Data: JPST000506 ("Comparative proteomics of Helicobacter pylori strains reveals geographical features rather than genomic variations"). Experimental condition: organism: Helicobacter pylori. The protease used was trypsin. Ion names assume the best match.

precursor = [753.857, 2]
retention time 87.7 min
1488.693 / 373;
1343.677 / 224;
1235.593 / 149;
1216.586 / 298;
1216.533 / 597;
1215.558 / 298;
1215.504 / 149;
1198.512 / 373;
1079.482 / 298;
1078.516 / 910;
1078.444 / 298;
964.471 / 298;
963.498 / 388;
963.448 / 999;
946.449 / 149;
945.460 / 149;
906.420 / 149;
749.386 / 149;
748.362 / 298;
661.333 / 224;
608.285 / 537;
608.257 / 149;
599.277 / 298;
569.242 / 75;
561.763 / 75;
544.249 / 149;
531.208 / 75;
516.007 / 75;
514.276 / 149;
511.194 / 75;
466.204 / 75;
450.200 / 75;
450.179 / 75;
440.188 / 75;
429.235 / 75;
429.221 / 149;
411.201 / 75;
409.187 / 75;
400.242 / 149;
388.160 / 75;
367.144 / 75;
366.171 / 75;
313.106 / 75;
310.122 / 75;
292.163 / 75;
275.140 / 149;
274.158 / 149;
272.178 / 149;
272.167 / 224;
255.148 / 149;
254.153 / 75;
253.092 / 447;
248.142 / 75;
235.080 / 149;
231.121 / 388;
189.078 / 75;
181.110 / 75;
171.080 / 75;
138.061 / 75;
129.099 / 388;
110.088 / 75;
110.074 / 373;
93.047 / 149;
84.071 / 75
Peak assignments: y2 = 272.167, y3 = 400.242, y4 = 514.276, y5 = 661.333, y6 = 748.362, y8 = 906.420, y9 = 963.448, y10 = 1078.516, y11 = 1215.558, y11++ = 608.285, y12 = 1343.677, b2 = 292.163, b3 = 429.221, b4 = 544.249, b11 = 1235.593, y2-NH3 = 255.148, y6-NH3++ = 366.171, y9-H2O = 945.460, y9-NH3 = 946.449, y11-NH3 = 1198.512, y11-H2O++ = 599.277, b2-H2O = 274.158, b2-NH3 = 275.140, b3-H2O = 411.201, internal HD = 253.092, internal TSFN = 450.200, immonium H = 110.074
Hits:
  YKHDGGTSFNQPR: 99%
PTMs: none; Share of listed intensity explained: 55%; Backbone bonds with an ion: 10 of 12; Neutral mass: 1505.699 Da; Residues the ladder does not order: G6-T7, P12-R13